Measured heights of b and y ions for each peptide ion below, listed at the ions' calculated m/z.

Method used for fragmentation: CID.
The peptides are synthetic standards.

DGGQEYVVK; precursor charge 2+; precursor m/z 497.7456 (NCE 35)
- Peak: 147.113 / 21 <y1>
- Peak: 173.056 / 12 <b2>
- Peak: 230.077 / 16 <b3>
- Peak: 246.181 / 50 <y2>
- Peak: 319.181 / 1 <y5 2+>
- Peak: 345.250 / 31 <y3>
- Peak: 358.136 / 26 <b4>
- Peak: 383.211 / 12 <y6 2+>
- Peak: 411.721 / 24 <y7 2+>
- Peak: 440.232 / 10 <y8 2+>
- Peak: 487.178 / 17 <b5>
- Peak: 508.313 / 44 <y4>
- Peak: 637.356 / 100 <y5>
- Peak: 650.242 / 12 <b6>
- Peak: 749.310 / 36 <b7>
- Peak: 765.414 / 22 <y6>
- Peak: 822.436 / 26 <y7>
- Peak: 848.378 / 68 <b8>
- Peak: 879.457 / 1 <y8>

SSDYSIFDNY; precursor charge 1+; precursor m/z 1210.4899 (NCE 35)
- Peak: 411.151 / 3 <y3>
- Peak: 453.162 / 13 <b4>
- Peak: 540.194 / 13 <b5>
- Peak: 558.219 / 49 <y4>
- Peak: 653.278 / 71 <b6>
- Peak: 671.304 / 28 <y5>
- Peak: 758.336 / 35 <y6>
- Peak: 800.346 / 48 <b7>
- Peak: 915.373 / 72 <b8>
- Peak: 921.399 / 18 <y7>
- Peak: 1029.416 / 100 <b9>
- Peak: 1036.426 / 9 <y8>
- Peak: 1123.458 / 1 <y9>

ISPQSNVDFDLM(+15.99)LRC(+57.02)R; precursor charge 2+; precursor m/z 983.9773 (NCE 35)
- Peak: 335.150 / 3 <y2>
- Peak: 426.235 / 2 <b4>
- Peak: 491.251 / 4 <y3>
- Peak: 513.267 / 3 <b5>
- Peak: 563.778 / 24 <y8 2+>
- Peak: 604.335 / 2 <y4>
- Peak: 621.292 / 2 <y9 2+>
- Peak: 627.310 / 6 <b6>
- Peak: 726.378 / 14 <b7>
- Peak: 751.370 / 5 <y5>
- Peak: 771.364 / 7 <y12 2+>
- Peak: 835.393 / 5 <y13 2+>
- Peak: 841.405 / 56 <b8>
- Peak: 864.454 / 100 <y6>
- Peak: 883.919 / 17 <y14 2+>
- Peak: 927.435 / 13 <y15 2+>
- Peak: 988.473 / 2 <b9>
- Peak: 1103.500 / 63 <b10>
- Peak: 1126.550 / 93 <y8>
- Peak: 1216.584 / 4 <b11>
- Peak: 1241.577 / 4 <y9>
- Peak: 1340.645 / 2 <y10>
- Peak: 1454.688 / 1 <y11>
- Peak: 1476.704 / 2 <b13>
- Peak: 1541.720 / 1 <y12>
- Peak: 1632.805 / 3 <b14>
- Peak: 1766.831 / 1 <y14>
- Peak: 1792.836 / 3 <b15>

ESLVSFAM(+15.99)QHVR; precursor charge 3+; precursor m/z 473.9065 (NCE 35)
- Peak: 137.597 / 1 <y2 2+>
- Peak: 175.119 / 1 <y1>
- Peak: 206.127 / 1 <y3 2+>
- Peak: 217.082 / 1 <b2>
- Peak: 270.156 / 1 <y4 2+>
- Peak: 274.187 / 1 <y2>
- Peak: 330.166 / 1 <b3>
- Peak: 343.674 / 2 <y5 2+>
- Peak: 379.192 / 5 <y6 2+>
- Peak: 411.246 / 21 <y3>
- Peak: 429.234 / 1 <b4>
- Peak: 452.727 / 19 <y7 2+>
- Peak: 496.243 / 100 <y8 2+>
- Peak: 516.266 / 1 <b5>
- Peak: 539.305 / 1 <y4>
- Peak: 545.777 / 13 <y9 2+>
- Peak: 573.766 / 1 <b10 2+>
- Peak: 602.319 / 3 <y10 2+>
- Peak: 623.300 / 1 <b11 2+>
- Peak: 645.835 / 1 <y11 2+>
- Peak: 686.340 / 1 <y5>
- Peak: 734.372 / 1 <b7>
- Peak: 757.377 / 1 <y6>

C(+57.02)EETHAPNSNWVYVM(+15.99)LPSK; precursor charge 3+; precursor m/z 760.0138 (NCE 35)
- Peak: 234.145 / 1 <y2>
- Peak: 290.081 / 1 <b2>
- Peak: 296.162 / 1 <y5 2+>
- Peak: 329.118 / 3 <b5 2+>
- Peak: 331.198 / 9 <y3>
- Peak: 413.163 / 1 <b7 2+>
- Peak: 419.123 / 3 <b3>
- Peak: 427.228 / 4 <y7 2+>
- Peak: 444.282 / 7 <y4>
- Peak: 470.185 / 2 <b8 2+>
- Peak: 476.762 / 2 <y8 2+>
- Peak: 513.701 / 3 <b9 2+>
- Peak: 520.171 / 2 <b4>
- Peak: 569.802 / 6 <y9 2+>
- Peak: 570.722 / 8 <b10 2+>
- Peak: 591.317 / 15 <y5>
- Peak: 657.230 / 6 <b5>
- Peak: 663.762 / 27 <b11 2+>
- Peak: 670.339 / 4 <y11 2+>
- Peak: 690.385 / 30 <y6>
- Peak: 713.296 / 64 <b12 2+>
- Peak: 727.361 / 9 <y12 2+>
- Peak: 728.267 / 12 <b6>
- Peak: 775.887 / 4 <y13 2+>
- Peak: 794.828 / 20 <b13 2+>
- Peak: 811.406 / 3 <y14 2+>
- Peak: 825.320 / 1 <b7>
- Peak: 853.449 / 100 <y7>
- Peak: 879.935 / 5 <y15 2+>
- Peak: 917.880 / 5 <b15 2+>
- Peak: 930.459 / 2 <y16 2+>
- Peak: 939.362 / 4 <b8>
- Peak: 952.517 / 45 <y8>
- Peak: 994.980 / 5 <y17 2+>
- Peak: 1026.395 / 4 <b9>
- Peak: 1059.502 / 1 <y18 2+>
- Peak: 1066.464 / 2 <b18 2+>
- Peak: 1138.597 / 7 <y9>
- Peak: 1140.438 / 7 <b10>
- Peak: 1252.639 / 1 <y10>
- Peak: 1326.517 / 1 <b11>
- Peak: 1339.672 / 1 <y11>
- Peak: 1425.585 / 1 <b12>

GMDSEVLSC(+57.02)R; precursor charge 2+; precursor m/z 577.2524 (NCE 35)
- Peak: 175.119 / 6 <y1>
- Peak: 189.069 / 4 <b2>
- Peak: 304.096 / 3 <b3>
- Peak: 335.150 / 20 <y2>
- Peak: 382.192 / 1 <y6 2+>
- Peak: 391.128 / 3 <b4>
- Peak: 422.182 / 100 <y3>
- Peak: 483.221 / 15 <y8 2+>
- Peak: 520.171 / 43 <b5>
- Peak: 535.266 / 76 <y4>
- Peak: 548.742 / 10 <y9 2+>
- Peak: 619.239 / 36 <b6>
- Peak: 634.334 / 51 <y5>
- Peak: 732.323 / 65 <b7>
- Peak: 763.377 / 15 <y6>
- Peak: 819.355 / 23 <b8>
- Peak: 850.409 / 20 <y7>
- Peak: 965.436 / 21 <y8>
- Peak: 979.386 / 16 <b9>

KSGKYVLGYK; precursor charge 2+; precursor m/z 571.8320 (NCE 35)
- Peak: 216.134 / 4 <b2>
- Peak: 273.156 / 3 <b3>
- Peak: 282.661 / 1 <b5 2+>
- Peak: 290.179 / 1 <y5 2+>
- Peak: 310.176 / 7 <y2>
- Peak: 332.195 / 1 <b6 2+>
- Peak: 367.198 / 19 <y3>
- Peak: 388.737 / 1 <b7 2+>
- Peak: 401.251 / 10 <b4>
- Peak: 417.248 / 1 <b8 2+>
- Peak: 435.758 / 4 <y7 2+>
- Peak: 464.269 / 5 <y8 2+>
- Peak: 480.282 / 20 <y4>
- Peak: 498.779 / 10 <b9 2+>
- Peak: 507.785 / 75 <y9 2+>
- Peak: 579.350 / 9 <y5>
- Peak: 663.382 / 7 <b6>
- Peak: 742.413 / 34 <y6>
- Peak: 776.466 / 16 <b7>
- Peak: 833.488 / 9 <b8>
- Peak: 870.508 / 7 <y7>
- Peak: 927.530 / 37 <y8>
- Peak: 996.551 / 35 <b9>
- Peak: 1014.562 / 100 <y9>

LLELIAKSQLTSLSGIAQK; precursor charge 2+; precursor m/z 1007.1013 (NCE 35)
- Peak: 346.208 / 18 <y3>
- Peak: 356.218 / 14 <b3>
- Peak: 459.293 / 6 <y4>
- Peak: 469.302 / 21 <b4>
- Peak: 509.301 / 1 <y10 2+>
- Peak: 516.314 / 19 <y5>
- Peak: 555.350 / 4 <b10 2+>
- Peak: 573.330 / 4 <y11 2+>
- Peak: 582.386 / 17 <b5>
- Peak: 603.346 / 24 <y6>
- Peak: 649.390 / 2 <b12 2+>
- Peak: 653.423 / 14 <b6>
- Peak: 716.412 / 12 <y14 2+>
- Peak: 716.430 / 12 <y7>
- Peak: 749.448 / 4 <b14 2+>
- Peak: 772.954 / 10 <y15 2+>
- Peak: 781.518 / 9 <b7>
- Peak: 803.462 / 31 <y8>
- Peak: 829.496 / 18 <y16 2+>
- Peak: 834.501 / 14 <b16 2+>
- Peak: 868.550 / 19 <b8>
- Peak: 894.017 / 22 <y17 2+>
- Peak: 904.510 / 41 <y9>
- Peak: 950.559 / 11 <y18 2+>
- Peak: 996.609 / 9 <b9>
- Peak: 1017.594 / 29 <y10>
- Peak: 1109.693 / 20 <b10>
- Peak: 1145.652 / 25 <y11>
- Peak: 1210.741 / 9 <b11>
- Peak: 1232.684 / 100 <y12>
- Peak: 1297.773 / 7 <b12>
- Peak: 1360.779 / 43 <y13>
- Peak: 1410.857 / 14 <b13>
- Peak: 1431.817 / 54 <y14>
- Peak: 1497.889 / 13 <b14>
- Peak: 1544.901 / 9 <y15>
- Peak: 1554.910 / 2 <b15>
- Peak: 1657.985 / 2 <y16>
- Peak: 1667.994 / 18 <b16>
- Peak: 1739.031 / 9 <b17>
- Peak: 1787.027 / 1 <y17>
- Peak: 1867.090 / 3 <b18>

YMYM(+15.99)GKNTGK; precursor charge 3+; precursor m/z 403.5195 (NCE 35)
- Peak: 147.113 / 3 <y1>
- Peak: 153.095 / 1 <y3 2+>
- Peak: 204.134 / 1 <y2>
- Peak: 210.116 / 1 <y4 2+>
- Peak: 274.164 / 1 <y5 2+>
- Peak: 295.111 / 7 <b2>
- Peak: 302.674 / 1 <y6 2+>
- Peak: 305.182 / 1 <y3>
- Peak: 376.192 / 7 <y7 2+>
- Peak: 419.225 / 1 <y4>
- Peak: 457.724 / 100 <y8 2+>
- Peak: 458.174 / 33 <b3>
- Peak: 503.212 / 2 <b8 2+>
- Peak: 523.244 / 48 <y9 2+>
- Peak: 531.723 / 5 <b9 2+>
- Peak: 547.320 / 1 <y5>
- Peak: 604.341 / 2 <y6>
- Peak: 605.210 / 1 <b4>
- Peak: 662.231 / 1 <b5>
- Peak: 751.377 / 1 <y7>
- Peak: 790.326 / 1 <b6>

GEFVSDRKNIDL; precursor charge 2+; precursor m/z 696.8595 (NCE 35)
- Peak: 187.071 / 1 <b2>
- Peak: 247.129 / 4 <y2>
- Peak: 334.140 / 18 <b3>
- Peak: 360.213 / 1 <y3>
- Peak: 396.188 / 1 <b7 2+>
- Peak: 433.208 / 8 <b4>
- Peak: 437.243 / 1 <y7 2+>
- Peak: 460.235 / 2 <b8 2+>
- Peak: 474.256 / 4 <y4>
- Peak: 480.759 / 9 <y8 2+>
- Peak: 517.257 / 20 <b9 2+>
- Peak: 520.240 / 3 <b5>
- Peak: 530.293 / 12 <y9 2+>
- Peak: 573.799 / 31 <b10 2+>
- Peak: 602.351 / 7 <y5>
- Peak: 603.828 / 65 <y10 2+>
- Peak: 631.312 / 100 <b11 2+>
- Peak: 635.267 / 9 <b6>
- Peak: 668.349 / 15 <y11 2+>
- Peak: 758.452 / 29 <y6>
- Peak: 791.368 / 6 <b7>
- Peak: 873.479 / 7 <y7>
- Peak: 919.463 / 18 <b8>
- Peak: 960.511 / 36 <y8>
- Peak: 1033.506 / 6 <b9>
- Peak: 1059.579 / 9 <y9>
- Peak: 1146.590 / 2 <b10>
- Peak: 1206.648 / 1 <y10>

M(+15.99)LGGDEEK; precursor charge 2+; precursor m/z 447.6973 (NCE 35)
- Peak: 147.113 / 13 <y1>
- Peak: 261.127 / 23 <b2>
- Peak: 276.155 / 10 <y2>
- Peak: 289.127 / 2 <y5 2+>
- Peak: 318.148 / 4 <b3>
- Peak: 374.180 / 2 <y7 2+>
- Peak: 375.170 / 16 <b4>
- Peak: 405.198 / 8 <y3>
- Peak: 490.197 / 3 <b5>
- Peak: 520.225 / 4 <y4>
- Peak: 577.246 / 12 <y5>
- Peak: 619.239 / 7 <b6>
- Peak: 634.268 / 100 <y6>
- Peak: 747.352 / 18 <y7>
- Peak: 748.282 / 9 <b7>

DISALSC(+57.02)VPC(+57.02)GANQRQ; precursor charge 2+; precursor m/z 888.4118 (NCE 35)
- Peak: 303.178 / 1 <y2>
- Peak: 316.150 / 1 <b3>
- Peak: 387.187 / 2 <b4>
- Peak: 431.236 / 2 <y3>
- Peak: 500.271 / 5 <b5>
- Peak: 515.248 / 1 <y9 2+>
- Peak: 545.279 / 8 <y4>
- Peak: 587.304 / 3 <b6>
- Peak: 595.264 / 1 <y10 2+>
- Peak: 616.316 / 3 <y5>
- Peak: 638.780 / 2 <y11 2+>
- Peak: 673.338 / 5 <y6>
- Peak: 695.322 / 4 <y12 2+>
- Peak: 730.840 / 5 <y13 2+>
- Peak: 747.334 / 5 <b7>
- Peak: 774.356 / 15 <y14 2+>
- Peak: 815.377 / 25 <b15 2+>
- Peak: 830.898 / 15 <y15 2+>
- Peak: 833.368 / 4 <y7>
- Peak: 846.403 / 33 <b8>
- Peak: 930.421 / 100 <y8>
- Peak: 943.455 / 1 <b9>
- Peak: 1029.489 / 11 <y9>
- Peak: 1103.486 / 4 <b10>
- Peak: 1160.507 / 1 <b11>
- Peak: 1189.520 / 8 <y10>
- Peak: 1231.545 / 6 <b12>
- Peak: 1276.552 / 14 <y11>
- Peak: 1345.588 / 2 <b13>
- Peak: 1389.636 / 1 <y12>
- Peak: 1460.673 / 1 <y13>
- Peak: 1473.646 / 2 <b14>
- Peak: 1629.747 / 1 <b15>

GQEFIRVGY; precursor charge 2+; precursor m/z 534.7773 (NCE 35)
- Peak: 182.081 / 20 <y1>
- Peak: 186.087 / 32 <b2>
- Peak: 239.103 / 30 <y2>
- Peak: 315.130 / 25 <b3>
- Peak: 338.171 / 29 <y3>
- Peak: 366.195 / 1 <b6 2+>
- Peak: 377.716 / 1 <y6 2+>
- Peak: 415.730 / 2 <b7 2+>
- Peak: 442.237 / 3 <y7 2+>
- Peak: 444.240 / 15 <b8 2+>
- Peak: 462.198 / 20 <b4>
- Peak: 494.272 / 92 <y4>
- Peak: 506.267 / 3 <y8 2+>
- Peak: 575.282 / 38 <b5>
- Peak: 607.356 / 51 <y5>
- Peak: 731.383 / 52 <b6>
- Peak: 754.425 / 72 <y6>
- Peak: 830.452 / 42 <b7>
- Peak: 883.467 / 100 <y7>
- Peak: 887.473 / 25 <b8>

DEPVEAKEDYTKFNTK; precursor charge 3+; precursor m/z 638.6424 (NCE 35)
- Peak: 245.077 / 5 <b2>
- Peak: 248.160 / 1 <y2>
- Peak: 255.140 / 1 <y4 2+>
- Peak: 319.187 / 1 <y5 2+>
- Peak: 342.130 / 1 <b3>
- Peak: 362.203 / 1 <y3>
- Peak: 369.711 / 1 <y6 2+>
- Peak: 385.190 / 1 <b7 2+>
- Peak: 441.198 / 1 <b4>
- Peak: 451.243 / 8 <y7 2+>
- Peak: 507.225 / 1 <b9 2+>
- Peak: 508.756 / 10 <y8 2+>
- Peak: 509.272 / 10 <y4>
- Peak: 570.241 / 1 <b5>
- Peak: 573.277 / 2 <y9 2+>
- Peak: 588.756 / 1 <b10 2+>
- Peak: 672.843 / 8 <y11 2+>
- Peak: 703.328 / 1 <b12 2+>
- Peak: 737.365 / 17 <y12 2+>
- Peak: 738.414 / 5 <y6>
- Peak: 769.373 / 2 <b7>
- Peak: 776.862 / 1 <b13 2+>
- Peak: 786.899 / 9 <y13 2+>
- Peak: 835.425 / 100 <y14 2+>
- Peak: 884.407 / 1 <b15 2+>
- Peak: 898.415 / 2 <b8>
- Peak: 901.478 / 1 <y7>
- Peak: 1013.442 / 3 <b9>
- Peak: 1016.505 / 1 <y8>
- Peak: 1145.547 / 1 <y9>
- Peak: 1176.505 / 1 <b10>
- Peak: 1273.642 / 1 <y10>
- Peak: 1277.553 / 1 <b11>
- Peak: 1344.679 / 1 <y11>
- Peak: 1473.722 / 1 <y12>